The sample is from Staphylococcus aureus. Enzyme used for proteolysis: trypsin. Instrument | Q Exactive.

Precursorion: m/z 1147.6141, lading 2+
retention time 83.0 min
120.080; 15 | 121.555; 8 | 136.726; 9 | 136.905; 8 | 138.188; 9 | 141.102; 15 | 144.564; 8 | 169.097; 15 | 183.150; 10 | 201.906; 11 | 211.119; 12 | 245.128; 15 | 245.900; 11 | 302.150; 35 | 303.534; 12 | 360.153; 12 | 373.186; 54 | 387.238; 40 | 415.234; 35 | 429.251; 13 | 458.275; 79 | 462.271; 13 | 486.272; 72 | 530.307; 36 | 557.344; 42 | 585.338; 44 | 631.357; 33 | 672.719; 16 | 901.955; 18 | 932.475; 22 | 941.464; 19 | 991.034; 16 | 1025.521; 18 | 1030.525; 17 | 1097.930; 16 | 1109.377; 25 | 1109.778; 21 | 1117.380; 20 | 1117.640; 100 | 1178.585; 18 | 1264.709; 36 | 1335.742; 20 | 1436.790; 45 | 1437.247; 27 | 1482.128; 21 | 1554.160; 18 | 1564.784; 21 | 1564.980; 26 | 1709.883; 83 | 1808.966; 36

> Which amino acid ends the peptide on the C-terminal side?
K, that is, lysine.

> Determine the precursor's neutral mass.
From (m/z − 1.00728) × 2 we get 2293.214 Da.

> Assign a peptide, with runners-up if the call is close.
APFGIVGSETAFPLLYTHFVK
P(correct): 99%
Alternatives: none found

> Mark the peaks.
Imm-F = 120.080; a2 = 141.102; b2 = 169.097; int(PF) = 245.128; int(PFG) = 302.150; b4 = 373.186; int(PFGI) = 415.234; int(AFPL) = 429.251; a5 = 458.275; b5 = 486.272; y4 = 530.307; a6 = 557.344; b6 = 585.338; y5 = 631.357; b10-H2O = 941.464; b11 = 1030.525; y9 = 1117.640; y10 = 1264.709; y11 = 1335.742; y12 = 1436.790; y15 = 1709.883; y16 = 1808.966